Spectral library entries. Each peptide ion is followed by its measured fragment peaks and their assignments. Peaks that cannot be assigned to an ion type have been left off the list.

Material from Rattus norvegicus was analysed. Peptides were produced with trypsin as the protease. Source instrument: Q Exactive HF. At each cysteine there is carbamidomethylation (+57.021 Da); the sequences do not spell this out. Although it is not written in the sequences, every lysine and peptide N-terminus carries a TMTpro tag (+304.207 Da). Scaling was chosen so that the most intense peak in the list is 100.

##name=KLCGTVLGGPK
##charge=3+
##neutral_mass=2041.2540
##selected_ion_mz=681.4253
         n         MZ     height        Ion
===========================================
         1    305.214         25 intact tag
         2    451.320         45         y1
         3    548.374         55         y2
         4    605.394         33         y3
         5    662.416        100         y4
         6    737.516         23         b1
         7    775.500         55         y5
         8    850.600         14         b2
         9    874.568         15         y6
        10   1010.630         11         b3
        11   1032.635         10         y8
        12   1067.652         14         b4
        13   1140.706         24         a5
        14   1150.690         13      b5-18
        15   1168.700         95         b5
        16   1192.663         11         y9
        17   1239.774         36         a6
        18   1249.758         15      b6-18
        19   1267.769         88         b6
        20   1305.752         13        y10
        21   1380.852         50         b7
        22   1437.875         28         b8
        23   1494.897         30         b9
Probability: 0.99

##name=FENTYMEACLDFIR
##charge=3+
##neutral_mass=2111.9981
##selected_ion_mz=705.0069
         n         MZ     height        Ion
===========================================
         1    120.081         10 immonium F
         2    136.076        100 immonium Y
         3    175.119         19         y1
         4    232.075          3 internal-AC
         5    233.096          4 internal-ME-28
         6    244.093          4 internal-EN
         7    261.090          8 internal-ME
         8    271.177          3      y2-17
         9    288.203          5         y2
        10    305.215          7 intact tag
        11    389.149          6 internal-CLD
        12    424.288          4         a1
        13    435.272         28         y3
        14    452.283         21         b1
        15    550.299         18         y4
        16    553.332          2         a2
        17    581.326         29         b2
        18    663.383         20         y5
        19    667.373          3         a3
        20    695.369         44         b3
        21    768.421         15         a4
        22    778.406         53      b4-18
        23    796.416         80         b4
        24    823.413         40         y6
        25    894.450         54         y7
        26    931.484         10         a5
        27    941.466         13      b5-18
        28    959.480         33         b5
        29   1005.481         10      y8-18
        30   1023.493         50         y8
        31   1090.520          6         b6
        32   1154.533         54         y9
        33   1219.563          4         b7
        34   1317.597          8        y10
Probability: 0.99

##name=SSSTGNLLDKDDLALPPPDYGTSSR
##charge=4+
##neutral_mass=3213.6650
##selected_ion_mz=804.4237
         n         MZ     height        Ion
===========================================
         1    175.119          6         y1
         2    305.214          3 intact tag
         3    548.336          3 internal-DK
         4    566.310          3         b3
         5    649.346          3      b4-18
         6    661.419          2 internal-LDK
         7    663.363          6 internal-DKD
         8    667.358          5         b4
         9    670.315         17         y6
        10    706.368          2      b5-18
        11    724.379          6         b5
        12    776.449          3 internal-LDKD
        13    778.390         17 internal-DKDD
        14    785.342          4         y7
        15    838.422         33         b6
        16    882.394         27         y8
        17    934.479          5      b7-17
        18    951.506         24         b7
        19    979.447         52         y9
        20   1004.554          5 b14-18(2+)
        21   1059.478          4     y10-17
        22   1064.590          4         b8
        23   1076.500        100        y10
        24   1179.617          4         b9
        25   1189.583          4        y11
        26   1260.620          3        y12
        27   1611.919          6        b10
        28   1823.952          3     b12-18
        29   1841.971         39        b12
        30   1927.061          2        a13
        31   1955.056         19        b13
        32   1998.098          5        a14
        33   2026.093         42        b14
        34   2111.184          3        a15
        35   2139.178         13        b15
Probability: 0.99

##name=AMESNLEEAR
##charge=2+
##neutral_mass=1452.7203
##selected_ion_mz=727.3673
         n         MZ     height        Ion
===========================================
         1    112.087          1 immonium R-17
         2    158.092          3      y1-17
         3    175.119         13         y1
         4    229.129          2      y2-17
         5    246.156         19         y2
         6    305.214          4 intact tag
         7    348.256          3         a1
         8    375.198          7         y3
         9    376.251          7         b1
        10    504.242          2         y4
        11    507.292          4         b2
        12    617.326          2         y5
        13    636.334          7         b3
        14    705.354          1      b4-18
        15    714.341          2      y6-17
        16    718.364          2 prec-18(2+)
        17    723.367          3         b4
        18    731.367          2         y6
        19    818.399         15         y7
        20    837.409         14         b5
        21    922.496          1         a6
        22    947.443          4         y8
        23    950.494          4         b6
        24   1078.483          8         y9
        25   1079.543          5         b7
        26   1208.578          5         b8
        27   1453.726        100       prec
Probability: 0.99